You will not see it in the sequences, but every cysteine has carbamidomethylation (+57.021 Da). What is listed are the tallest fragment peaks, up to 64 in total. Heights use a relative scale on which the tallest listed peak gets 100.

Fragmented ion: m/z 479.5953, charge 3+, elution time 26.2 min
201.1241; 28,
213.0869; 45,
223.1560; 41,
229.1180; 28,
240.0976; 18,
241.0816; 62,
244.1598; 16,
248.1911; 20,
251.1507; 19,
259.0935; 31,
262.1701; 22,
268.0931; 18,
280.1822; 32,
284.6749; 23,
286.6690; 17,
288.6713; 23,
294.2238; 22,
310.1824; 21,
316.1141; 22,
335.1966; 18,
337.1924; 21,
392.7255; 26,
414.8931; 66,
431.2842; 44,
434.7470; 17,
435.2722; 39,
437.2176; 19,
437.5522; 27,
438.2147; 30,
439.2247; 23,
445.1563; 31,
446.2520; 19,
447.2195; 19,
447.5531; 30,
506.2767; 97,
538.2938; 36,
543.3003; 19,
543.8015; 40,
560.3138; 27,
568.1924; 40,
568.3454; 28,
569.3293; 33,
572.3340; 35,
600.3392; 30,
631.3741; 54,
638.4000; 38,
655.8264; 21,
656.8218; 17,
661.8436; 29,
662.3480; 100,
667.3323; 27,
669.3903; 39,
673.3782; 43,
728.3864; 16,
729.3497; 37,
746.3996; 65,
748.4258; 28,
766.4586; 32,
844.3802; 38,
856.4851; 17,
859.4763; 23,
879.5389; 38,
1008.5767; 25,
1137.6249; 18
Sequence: IGEEEIQK[+4.0251]PEEK[+4.0251]
P(correct): 99%
Mods: a SILAC label on K8 and a SILAC label on K12; Precursor mass error: -0.4 ppm; Explained intensity: 24%; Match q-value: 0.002; Species: Homo sapiens; Precursor neutral mass: 1435.764 Da
Assigned peaks:
262.1701  y(2)-H2O
280.1822  y(2)
316.1141  internal GEE
445.1563  internal GEEE
506.2767  y(4)
560.3138  y(9)-H2O++
638.4000  y(5)
662.3480  y(11)++
766.4586  y(6)
879.5389  y(7)
1008.5767  y(8)
1137.6249  y(9)

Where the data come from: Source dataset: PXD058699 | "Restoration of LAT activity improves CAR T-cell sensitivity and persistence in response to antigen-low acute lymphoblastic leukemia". Species sampled: Homo sapiens. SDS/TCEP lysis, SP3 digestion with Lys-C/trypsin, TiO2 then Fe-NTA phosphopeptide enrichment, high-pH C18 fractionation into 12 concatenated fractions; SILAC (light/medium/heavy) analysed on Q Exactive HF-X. Sample conditions: strain: Jurkat (CD22BBz CAR clone) co-incubated with NALM6; material: cells; time: 15 min co-incubation; extract: phosphopeptides (TiO2 and Fe-NTA enrichment); fraction: high pH fraction 6. Digest: trypsin. Spectra were acquired by HCD fragmentation; the instrument was Q Exactive HF-X.